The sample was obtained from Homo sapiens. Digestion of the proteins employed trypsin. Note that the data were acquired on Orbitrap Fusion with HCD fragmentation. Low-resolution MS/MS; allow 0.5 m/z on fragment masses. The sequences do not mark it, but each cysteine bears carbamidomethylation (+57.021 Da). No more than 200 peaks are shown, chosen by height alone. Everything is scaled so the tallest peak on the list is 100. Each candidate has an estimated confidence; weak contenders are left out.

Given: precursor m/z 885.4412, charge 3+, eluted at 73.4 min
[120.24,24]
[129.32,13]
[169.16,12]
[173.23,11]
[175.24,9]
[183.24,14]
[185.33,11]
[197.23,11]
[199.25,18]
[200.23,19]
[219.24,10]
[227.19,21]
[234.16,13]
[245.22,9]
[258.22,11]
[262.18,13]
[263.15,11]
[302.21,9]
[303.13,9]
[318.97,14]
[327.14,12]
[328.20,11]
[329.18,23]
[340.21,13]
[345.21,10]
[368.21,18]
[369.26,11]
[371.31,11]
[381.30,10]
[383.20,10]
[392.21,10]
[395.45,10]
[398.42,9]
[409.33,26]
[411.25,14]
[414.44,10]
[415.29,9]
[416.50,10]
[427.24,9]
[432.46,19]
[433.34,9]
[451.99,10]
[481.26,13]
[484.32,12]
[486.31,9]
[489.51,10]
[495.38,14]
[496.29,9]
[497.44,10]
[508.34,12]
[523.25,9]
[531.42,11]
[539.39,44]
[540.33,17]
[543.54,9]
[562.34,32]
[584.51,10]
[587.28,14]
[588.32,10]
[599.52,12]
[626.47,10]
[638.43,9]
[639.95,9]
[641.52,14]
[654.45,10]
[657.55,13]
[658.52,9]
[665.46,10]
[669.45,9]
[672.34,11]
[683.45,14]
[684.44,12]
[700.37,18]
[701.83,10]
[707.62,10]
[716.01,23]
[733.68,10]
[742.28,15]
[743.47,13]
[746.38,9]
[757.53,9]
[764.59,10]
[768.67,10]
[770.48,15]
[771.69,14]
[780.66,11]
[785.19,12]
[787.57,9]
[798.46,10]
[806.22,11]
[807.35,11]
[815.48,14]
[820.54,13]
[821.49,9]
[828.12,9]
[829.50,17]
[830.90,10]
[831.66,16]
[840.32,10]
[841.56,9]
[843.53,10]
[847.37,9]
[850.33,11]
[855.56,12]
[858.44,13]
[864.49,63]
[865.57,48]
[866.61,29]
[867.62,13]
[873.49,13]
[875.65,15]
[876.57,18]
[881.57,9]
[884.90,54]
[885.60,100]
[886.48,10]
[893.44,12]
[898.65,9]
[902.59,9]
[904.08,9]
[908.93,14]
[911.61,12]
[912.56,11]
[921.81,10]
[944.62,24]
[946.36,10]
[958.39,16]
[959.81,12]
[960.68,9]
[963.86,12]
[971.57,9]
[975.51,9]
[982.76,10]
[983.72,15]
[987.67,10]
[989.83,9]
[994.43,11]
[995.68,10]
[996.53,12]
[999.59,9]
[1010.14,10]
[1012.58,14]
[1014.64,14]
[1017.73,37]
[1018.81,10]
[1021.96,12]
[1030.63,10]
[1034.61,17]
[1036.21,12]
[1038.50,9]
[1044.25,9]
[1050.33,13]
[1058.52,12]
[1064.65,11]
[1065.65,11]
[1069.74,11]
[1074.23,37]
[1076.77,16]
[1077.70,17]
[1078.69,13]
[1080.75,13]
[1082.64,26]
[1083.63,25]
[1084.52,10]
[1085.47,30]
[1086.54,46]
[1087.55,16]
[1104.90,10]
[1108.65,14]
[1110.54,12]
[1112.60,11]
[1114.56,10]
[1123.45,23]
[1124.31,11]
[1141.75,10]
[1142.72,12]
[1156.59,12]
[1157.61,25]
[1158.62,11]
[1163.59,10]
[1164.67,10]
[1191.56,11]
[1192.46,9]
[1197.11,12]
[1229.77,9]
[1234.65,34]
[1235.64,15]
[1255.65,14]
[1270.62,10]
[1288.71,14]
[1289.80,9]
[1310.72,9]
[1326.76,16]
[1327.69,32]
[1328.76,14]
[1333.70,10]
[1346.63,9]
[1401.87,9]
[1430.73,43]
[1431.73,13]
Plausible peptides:
#1 NFM[+15.9949]VIN[+0.9840]SVAFDHADPSIFTVLTAK [0.90]
Formula: C121H184N28O37S | Calculated monoisotopic mass: 2653.3098 Da | Mass error: -3.0 ppm | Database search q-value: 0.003 | Protein match: Homogentisate 1,2-dioxygenase (HGD, Q93099) | Protein positions: 281-304 | Protein's organism: Homo sapiens | Neutral mass: 2653.302 Da | Residues whose order the peaks leave open: N6-A9, F10-D11, H12-A13, P15-T19, L21-K24
Peak assignments:
432.46	y4
531.42	y5
1076.77	y10
1191.56	y11
700.37	y13^2+
831.66	y15^2+
1017.73	y19^2+
1074.23	y20^2+
1123.45	y21^2+
1197.11	y22^2+
1270.62	y23^2+
262.18	b2
409.33	b3
508.34	b4
1255.65	b11
234.16	a2
120.24	immonium F
1192.46	y11 isotope